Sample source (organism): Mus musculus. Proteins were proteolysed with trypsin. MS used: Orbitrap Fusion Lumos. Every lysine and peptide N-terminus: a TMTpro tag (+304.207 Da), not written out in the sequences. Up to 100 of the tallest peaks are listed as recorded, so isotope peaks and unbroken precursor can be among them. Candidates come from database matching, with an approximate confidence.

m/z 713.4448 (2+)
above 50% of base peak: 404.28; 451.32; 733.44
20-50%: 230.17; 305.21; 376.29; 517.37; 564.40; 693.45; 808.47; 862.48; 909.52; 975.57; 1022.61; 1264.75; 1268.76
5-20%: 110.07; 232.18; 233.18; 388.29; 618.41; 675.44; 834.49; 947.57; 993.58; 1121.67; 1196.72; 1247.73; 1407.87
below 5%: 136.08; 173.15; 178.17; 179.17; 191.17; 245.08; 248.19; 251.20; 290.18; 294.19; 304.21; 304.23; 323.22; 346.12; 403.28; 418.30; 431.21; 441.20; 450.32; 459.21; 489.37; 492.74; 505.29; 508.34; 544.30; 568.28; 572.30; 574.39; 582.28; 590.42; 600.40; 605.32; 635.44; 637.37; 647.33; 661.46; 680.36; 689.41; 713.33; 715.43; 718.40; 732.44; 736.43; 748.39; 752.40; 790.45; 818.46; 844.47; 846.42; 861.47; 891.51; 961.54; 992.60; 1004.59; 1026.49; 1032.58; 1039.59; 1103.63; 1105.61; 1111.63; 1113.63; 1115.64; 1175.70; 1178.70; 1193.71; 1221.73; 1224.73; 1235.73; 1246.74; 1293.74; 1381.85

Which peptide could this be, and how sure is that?
VLTDELK (very strong)

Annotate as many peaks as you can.
mz,ion
404.28,b1
451.32,y1
733.44,b4
862.48,b5
693.45,y3
1022.61,y6
517.37,b2
376.29,a1
305.21,cleaved tag
564.40,y2
909.52,y5
975.57,b6
808.47,y4
618.41,b3
675.44,y3-H2O
834.49,a5
947.57,a6
459.21,internal LTDE
489.37,a2
600.40,b3-H2O
346.12,internal TDE
590.42,a3
1004.59,y6-H2O
715.43,b4-H2O
891.51,y5-H2O
245.08,internal DE
844.47,b5-H2O

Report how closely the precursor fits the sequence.
By calculation the m/z is 713.4441, which means an error of +1.0 ppm.

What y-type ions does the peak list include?
y1, y2, y3, y4, y5 and y6.

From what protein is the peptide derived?
Transforming growth factor-beta-induced protein ig-h3 (Tgfbi, P82198), residues 180 to 186.